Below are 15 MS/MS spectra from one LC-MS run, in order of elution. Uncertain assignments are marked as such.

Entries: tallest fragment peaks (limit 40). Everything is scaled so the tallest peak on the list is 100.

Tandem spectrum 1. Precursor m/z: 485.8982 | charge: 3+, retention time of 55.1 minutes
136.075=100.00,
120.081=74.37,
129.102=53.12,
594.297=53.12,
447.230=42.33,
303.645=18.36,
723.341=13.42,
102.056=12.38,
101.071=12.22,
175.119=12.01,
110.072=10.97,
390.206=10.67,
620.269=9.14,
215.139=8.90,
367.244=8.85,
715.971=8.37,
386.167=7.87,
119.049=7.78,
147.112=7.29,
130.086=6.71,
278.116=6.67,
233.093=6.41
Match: AGEQYALEFGSQR, 99%
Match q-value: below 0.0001
Peak identities: 101.07 a2, 102.06 Imm-E, 120.08 Imm-F, 136.08 Imm-Y, 175.12 y1, 386.17 b4, 390.21 y3, 447.23 y4, 594.30 y5, 620.27 b6, 723.34 y6

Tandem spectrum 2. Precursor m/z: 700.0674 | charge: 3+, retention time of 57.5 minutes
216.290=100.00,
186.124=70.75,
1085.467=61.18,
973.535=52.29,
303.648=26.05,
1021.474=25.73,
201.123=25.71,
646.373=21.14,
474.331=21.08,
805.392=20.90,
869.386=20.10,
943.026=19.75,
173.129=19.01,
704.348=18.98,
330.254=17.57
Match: NVQLKDVSIKNNVGDITIK, 60% or something else, 40%
Peak identities: 186.12 a2, 474.33 y4, 646.37 y6, 943.03 y17²⁺, 973.54 y9

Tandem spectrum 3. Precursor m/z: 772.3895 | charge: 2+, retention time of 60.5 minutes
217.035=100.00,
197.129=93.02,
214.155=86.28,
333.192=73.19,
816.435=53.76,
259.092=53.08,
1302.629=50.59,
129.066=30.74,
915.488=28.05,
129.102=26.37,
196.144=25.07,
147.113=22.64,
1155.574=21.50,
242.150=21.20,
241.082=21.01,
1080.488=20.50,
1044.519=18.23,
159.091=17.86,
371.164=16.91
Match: QIEEEVNQQIWK, 90%
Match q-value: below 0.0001
Peak identities: 129.10 y1-H2O, 147.11 y1, 159.09 Imm-W, 214.16 a2, 241.08 internal-EE-H2O, 242.15 b2, 259.09 internal-EE, 333.19 y2, 371.16 internal-NQQ, 816.44 y6, 1080.49 b9-H2O, 1155.57 y9-H2O, 1302.63 y10

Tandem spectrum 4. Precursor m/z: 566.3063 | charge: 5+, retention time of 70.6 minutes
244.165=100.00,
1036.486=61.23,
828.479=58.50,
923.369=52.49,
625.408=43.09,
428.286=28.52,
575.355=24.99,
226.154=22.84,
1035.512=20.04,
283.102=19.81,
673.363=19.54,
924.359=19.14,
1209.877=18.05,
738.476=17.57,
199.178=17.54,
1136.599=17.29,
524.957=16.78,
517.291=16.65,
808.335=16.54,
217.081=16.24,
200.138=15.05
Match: KVSIFASEDGIIHTNPKYDGANIIPK, 60% or something else, 40%
Peak identities: 226.15 y2-H2O, 244.17 y2, 428.29 b4, 575.36 b5

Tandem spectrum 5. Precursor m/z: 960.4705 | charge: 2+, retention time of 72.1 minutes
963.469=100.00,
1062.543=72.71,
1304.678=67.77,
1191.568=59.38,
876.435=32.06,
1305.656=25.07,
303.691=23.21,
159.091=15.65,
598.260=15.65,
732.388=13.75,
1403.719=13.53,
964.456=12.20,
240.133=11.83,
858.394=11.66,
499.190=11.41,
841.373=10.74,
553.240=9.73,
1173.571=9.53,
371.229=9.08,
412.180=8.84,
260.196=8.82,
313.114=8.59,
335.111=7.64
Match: WGDGTVLEVSGSGSAQELK, 90%
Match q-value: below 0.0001
Peak identities: 159.09 Imm-W, 260.20 y2, 371.23 y3-H2O, 499.19 b5-H2O, 598.26 b6-H2O, 732.39 y7, 858.39 b8, 876.44 y9, 963.47 y10, 1062.54 y11, 1173.57 y12-H2O, 1191.57 y12, 1304.68 y13, 1403.72 y14

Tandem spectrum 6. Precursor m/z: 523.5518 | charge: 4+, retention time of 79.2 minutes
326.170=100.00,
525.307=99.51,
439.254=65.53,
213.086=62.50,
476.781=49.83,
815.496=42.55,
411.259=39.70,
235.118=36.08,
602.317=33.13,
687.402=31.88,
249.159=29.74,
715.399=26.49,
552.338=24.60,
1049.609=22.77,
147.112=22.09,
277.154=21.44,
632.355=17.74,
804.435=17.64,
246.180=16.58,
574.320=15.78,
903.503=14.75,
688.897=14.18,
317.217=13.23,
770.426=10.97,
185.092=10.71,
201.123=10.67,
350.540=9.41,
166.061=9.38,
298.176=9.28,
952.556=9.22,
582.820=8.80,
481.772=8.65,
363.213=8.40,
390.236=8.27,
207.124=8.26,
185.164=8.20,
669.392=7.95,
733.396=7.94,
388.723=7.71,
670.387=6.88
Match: IPDIIYIVDPHKEQIAVK, 99%
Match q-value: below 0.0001
Peak identities: 147.11 y1, 185.09 internal-PD-CO, 207.12 internal-PH-CO, 213.09 internal-PD, 235.12 internal-PH, 246.18 y2, 249.16 internal-IY-CO, 277.15 internal-IY, 298.18 a3, 317.22 y3, 326.17 b3, 350.54 y9³⁺, 363.21 internal-PHK, 390.24 internal-IIY, 411.26 a4, 439.25 b4, 476.78 y8²⁺, 525.31 y9²⁺, 552.34 b5, 582.82 y10²⁺, 602.32 internal-PDIIY, 632.36 y11²⁺, 669.39 y6-H2O, 687.40 y6, 688.90 y12²⁺, 715.40 b6, 733.40 internal-PHKEQI, 770.43 y13²⁺, 815.50 y7, 952.56 y8, 1049.61 y9

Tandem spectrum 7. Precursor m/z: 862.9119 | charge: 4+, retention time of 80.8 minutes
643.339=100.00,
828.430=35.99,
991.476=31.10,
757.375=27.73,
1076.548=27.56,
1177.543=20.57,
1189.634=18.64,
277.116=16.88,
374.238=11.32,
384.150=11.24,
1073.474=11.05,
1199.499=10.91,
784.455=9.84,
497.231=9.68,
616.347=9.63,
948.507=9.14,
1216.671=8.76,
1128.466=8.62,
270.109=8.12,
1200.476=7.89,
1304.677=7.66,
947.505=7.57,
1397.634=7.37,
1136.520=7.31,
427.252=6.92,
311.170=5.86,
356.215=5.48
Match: AGISVDKLYELNPEHM[Oxidation]THGYWYANPGDNIK, 90%
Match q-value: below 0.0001
Peak identities: 311.17 b4-H2O, 374.24 y3, 384.15 internal-NPGD, 497.23 internal-PGDNI, 643.34 y6, 757.38 y7, 784.46 b8, 828.43 y8, 947.51 b9, 991.48 y9, 1073.47 y18²⁺, 1076.55 b10, 1136.52 b20²⁺, 1177.54 y10, 1189.63 b11, 1397.63 y12

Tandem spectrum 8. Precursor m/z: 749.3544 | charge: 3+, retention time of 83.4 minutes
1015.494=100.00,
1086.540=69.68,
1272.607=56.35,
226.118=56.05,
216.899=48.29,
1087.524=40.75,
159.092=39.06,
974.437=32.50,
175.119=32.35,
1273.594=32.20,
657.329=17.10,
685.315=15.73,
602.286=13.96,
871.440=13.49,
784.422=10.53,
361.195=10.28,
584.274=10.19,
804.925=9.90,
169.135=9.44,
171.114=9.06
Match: RETNTM[Oxidation]PQWAGSSWYFLR, 90%
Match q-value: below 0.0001
Peak identities: 159.09 Imm-W, 175.12 y1, 226.12 internal-PQ, 584.27 b5-H2O, 602.29 b5, 784.42 y5, 871.44 y6, 974.44 b8, 1015.49 y8, 1086.54 y9, 1272.61 y10

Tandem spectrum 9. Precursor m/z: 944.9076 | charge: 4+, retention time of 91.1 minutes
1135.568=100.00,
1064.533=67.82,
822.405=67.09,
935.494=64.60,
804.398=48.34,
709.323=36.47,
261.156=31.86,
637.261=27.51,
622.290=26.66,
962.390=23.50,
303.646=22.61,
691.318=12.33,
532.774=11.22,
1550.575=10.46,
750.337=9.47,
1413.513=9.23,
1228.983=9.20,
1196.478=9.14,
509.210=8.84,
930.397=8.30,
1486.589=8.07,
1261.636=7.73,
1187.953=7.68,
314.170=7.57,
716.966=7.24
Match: AANDHLSILEAWSDNDTPYLHDDGDNM[Oxidation]INM[Oxidation]DNK, 90%
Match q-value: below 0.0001
Peak identities: 261.16 y2, 314.17 internal-LEA, 509.21 b5, 532.77 b10²⁺, 622.29 b6, 637.26 y5, 691.32 b7-H2O, 709.32 b7, 750.34 y6, 804.40 b8-H2O, 822.41 b8, 930.40 y16-CH4SO²⁺, 935.49 b9, 962.39 y16²⁺, 1064.53 b10, 1135.57 b11, 1413.51 y12, 1550.58 y13

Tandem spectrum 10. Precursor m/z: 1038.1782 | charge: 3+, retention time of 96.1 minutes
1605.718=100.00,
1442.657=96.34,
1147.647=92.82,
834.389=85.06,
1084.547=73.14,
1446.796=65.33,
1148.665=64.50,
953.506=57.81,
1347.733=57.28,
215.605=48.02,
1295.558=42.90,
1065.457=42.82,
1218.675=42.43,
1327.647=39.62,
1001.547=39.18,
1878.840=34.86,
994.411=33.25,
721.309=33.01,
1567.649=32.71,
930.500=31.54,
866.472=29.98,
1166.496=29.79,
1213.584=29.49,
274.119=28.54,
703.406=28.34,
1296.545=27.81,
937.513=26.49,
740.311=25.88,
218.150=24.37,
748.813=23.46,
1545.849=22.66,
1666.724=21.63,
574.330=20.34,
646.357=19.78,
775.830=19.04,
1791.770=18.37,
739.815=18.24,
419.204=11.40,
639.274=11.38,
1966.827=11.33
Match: RFDNGMIC[Carbamidomethyl]ATENSAVVEAPIYKEWLAK, 99%
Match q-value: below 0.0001
Peak identities: 218.15 y2, 274.12 internal-IC[Carbamidomethyl], 419.20 b3, 574.33 y9²⁺, 639.27 b11-H2O²⁺, 646.36 y5, 721.31 b6, 739.82 b13-H2O²⁺, 740.31 b13-NH3²⁺, 748.81 b13²⁺, 775.83 b14-NH3²⁺, 834.39 b7, 937.51 y7, 994.41 b8, 1065.46 b9, 1147.65 y9, 1166.50 b10, 1218.68 y10, 1295.56 b11, 1347.73 y11, 1446.80 y12, 1545.85 y13, 1567.65 b14, 1666.72 b15
Probably co-isolated: VVSWYDNEMSYTSQLVR/2 at m/z 1038.99, with 703.41 y6, 866.47 y7, 953.51 y8, 1084.55 y9, 1213.58 y10, 1442.66 y12, 1605.72 y13

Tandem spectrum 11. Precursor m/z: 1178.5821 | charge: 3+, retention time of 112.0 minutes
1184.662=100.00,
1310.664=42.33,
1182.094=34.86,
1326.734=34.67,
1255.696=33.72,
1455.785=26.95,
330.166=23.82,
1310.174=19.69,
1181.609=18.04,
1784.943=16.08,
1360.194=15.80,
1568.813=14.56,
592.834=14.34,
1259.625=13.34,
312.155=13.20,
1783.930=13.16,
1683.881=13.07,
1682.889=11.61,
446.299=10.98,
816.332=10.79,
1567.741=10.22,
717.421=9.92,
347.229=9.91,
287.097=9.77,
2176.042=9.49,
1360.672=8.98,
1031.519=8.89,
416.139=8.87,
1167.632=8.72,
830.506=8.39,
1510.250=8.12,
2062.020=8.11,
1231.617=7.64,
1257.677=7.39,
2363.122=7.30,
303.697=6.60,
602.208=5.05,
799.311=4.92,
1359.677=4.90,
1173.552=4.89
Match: ITDANGNEVTGVSVDNYTNLEAAPQEIRDVLSK selected as M+1, 90%
Peak identities: 312.16 b3-H2O, 330.17 b3, 347.23 y3, 446.30 y4, 592.83 y10²⁺, 717.42 y6, 830.51 y7, 1167.63 y10-NH3, 1181.61 y21²⁺, 1184.66 y10, 1255.70 y11, 1259.63 y23²⁺, 1310.17 y24²⁺, 1326.73 y12, 1359.68 y25²⁺, 1455.79 y13, 1682.89 y15, 1683.88 y15 M+1, 1783.93 y16, 1784.94 y16 M+1

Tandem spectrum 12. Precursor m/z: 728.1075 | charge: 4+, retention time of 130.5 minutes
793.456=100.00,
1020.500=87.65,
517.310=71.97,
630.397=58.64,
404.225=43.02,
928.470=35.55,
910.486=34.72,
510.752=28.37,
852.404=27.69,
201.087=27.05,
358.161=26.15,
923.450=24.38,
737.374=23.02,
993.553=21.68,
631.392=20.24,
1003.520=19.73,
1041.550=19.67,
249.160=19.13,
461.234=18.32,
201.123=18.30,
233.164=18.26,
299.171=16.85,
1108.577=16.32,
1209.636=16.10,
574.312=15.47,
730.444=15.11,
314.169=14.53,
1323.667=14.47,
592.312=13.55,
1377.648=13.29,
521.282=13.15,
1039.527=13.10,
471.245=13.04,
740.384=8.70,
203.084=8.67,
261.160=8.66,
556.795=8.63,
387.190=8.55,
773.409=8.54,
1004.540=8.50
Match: AEIYTNDLGTDILIEDIPADYLDQAK, 90%
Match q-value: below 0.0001
Peak identities: 201.09 b2, 201.12 y2-NH3, 314.17 b3, 358.16 internal-IED, 461.23 y4, 471.25 internal-LIED, 510.75 y9²⁺, 574.31 y5, 737.37 y6, 852.40 y7, 923.45 y8, 1020.50 y9, 1377.65 y12

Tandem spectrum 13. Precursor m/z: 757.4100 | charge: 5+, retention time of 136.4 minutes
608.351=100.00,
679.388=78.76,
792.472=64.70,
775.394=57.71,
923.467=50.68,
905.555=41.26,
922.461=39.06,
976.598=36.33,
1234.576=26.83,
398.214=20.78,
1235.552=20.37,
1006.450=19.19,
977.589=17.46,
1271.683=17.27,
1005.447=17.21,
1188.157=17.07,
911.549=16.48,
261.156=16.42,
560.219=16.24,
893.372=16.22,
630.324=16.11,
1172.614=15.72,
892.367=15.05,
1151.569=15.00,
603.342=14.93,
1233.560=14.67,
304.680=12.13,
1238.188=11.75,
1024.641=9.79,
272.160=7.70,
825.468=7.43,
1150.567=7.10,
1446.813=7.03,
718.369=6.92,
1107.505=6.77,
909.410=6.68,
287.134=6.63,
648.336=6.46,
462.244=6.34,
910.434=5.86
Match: VVAGGTYFNESALVDSEEVIKKVEELALLAPLHNK, 90%
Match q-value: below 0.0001
Peak identities: 261.16 y2, 272.16 internal-SAL, 287.13 internal-AGGT, 304.68 y5²⁺, 398.21 y3, 462.24 internal-PLHN, 608.35 y5, 630.32 b7-H2O, 648.34 b7, 679.39 y6, 792.47 y7, 825.47 y22³⁺, 905.56 y8, 976.60 y9, 1107.51 b11-H2O, 1188.16 y21²⁺
Probably co-isolated: ALGFSGDDEIIDIFGDSELVR/3 at m/z 756.71, with 603.34 y5, 718.37 y6, 775.39 y7, 892.37 b9, 922.46 y8, 1005.45 b10, 1150.57 y10, 1233.56 b12

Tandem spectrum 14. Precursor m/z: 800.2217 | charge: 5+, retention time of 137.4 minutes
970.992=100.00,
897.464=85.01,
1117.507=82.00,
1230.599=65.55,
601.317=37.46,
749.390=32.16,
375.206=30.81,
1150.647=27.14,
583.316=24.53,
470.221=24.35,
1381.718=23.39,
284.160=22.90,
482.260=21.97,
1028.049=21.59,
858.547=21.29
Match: ITSIADIPAGYIDKENELIFGIQNDELFKLNFMPK, 60% or something else, 40%
Peak identities: 284.16 b3-H2O, 375.21 y3, 583.32 b6-H2O, 601.32 b6, 749.39 y6, 897.46 y15²⁺, 970.99 y16²⁺, 1381.72 y11

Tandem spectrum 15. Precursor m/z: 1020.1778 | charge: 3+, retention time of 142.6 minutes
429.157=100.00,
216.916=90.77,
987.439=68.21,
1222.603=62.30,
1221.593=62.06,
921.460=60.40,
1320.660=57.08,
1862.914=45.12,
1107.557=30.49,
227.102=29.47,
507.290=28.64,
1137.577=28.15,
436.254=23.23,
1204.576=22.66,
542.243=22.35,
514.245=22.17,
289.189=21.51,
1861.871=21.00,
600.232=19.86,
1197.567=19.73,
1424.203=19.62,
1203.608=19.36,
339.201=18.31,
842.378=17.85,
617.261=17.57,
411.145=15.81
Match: QLMEDLEQPIPESDIVNSVDEAVAFAAK, 90%
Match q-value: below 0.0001
Peak identities: 227.10 internal-PE, 289.19 y3, 339.20 y7²⁺, 429.16 internal-PESD, 436.25 y4, 507.29 y5, 542.24 internal-PESDI, 600.23 b5-NH3, 617.26 b5, 921.46 y9, 987.44 b8, 1107.56 y11, 1197.57 b10, 1203.61 y12-H2O, 1204.58 y12-NH3, 1221.59 y12, 1222.60 y12 M+1, 1320.66 y13, 1861.87 y18

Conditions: Organism(s): Streptococcus mutans serotype C. Conditions of this sample: material: cytoplasmic membrane; medium: Terleckyj defined medium; genotype: srtA deletion. Digestion was done with trypsin. MS/MS acquired on Q Exactive HF.